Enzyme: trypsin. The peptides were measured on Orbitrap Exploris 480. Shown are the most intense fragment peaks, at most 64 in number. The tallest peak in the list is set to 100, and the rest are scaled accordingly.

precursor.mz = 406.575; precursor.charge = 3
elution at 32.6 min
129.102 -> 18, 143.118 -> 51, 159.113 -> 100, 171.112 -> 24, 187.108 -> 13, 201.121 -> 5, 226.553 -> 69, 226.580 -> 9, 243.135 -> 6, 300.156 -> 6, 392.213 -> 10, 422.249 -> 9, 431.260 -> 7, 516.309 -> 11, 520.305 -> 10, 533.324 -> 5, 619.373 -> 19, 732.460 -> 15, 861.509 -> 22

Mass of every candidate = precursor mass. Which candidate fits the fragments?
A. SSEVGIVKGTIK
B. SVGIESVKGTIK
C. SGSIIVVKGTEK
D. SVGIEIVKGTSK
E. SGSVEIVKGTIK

(D)
b and y ions with a match: 0 for A, 5 for B, 0 for C, 8 for D and 0 for E.

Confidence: 99%
Peak labels:
129.102  y1-H2O+
143.118  int. GI-CO
159.113  a2+
171.112  int. GI
187.108  b2+
243.135  int. IE
300.156  int. GIE
392.213  y4+
422.249  y8-H2O++
431.260  y8++
516.309  y10++
520.305  y5+
619.373  y6+
732.460  y7+
861.509  y8+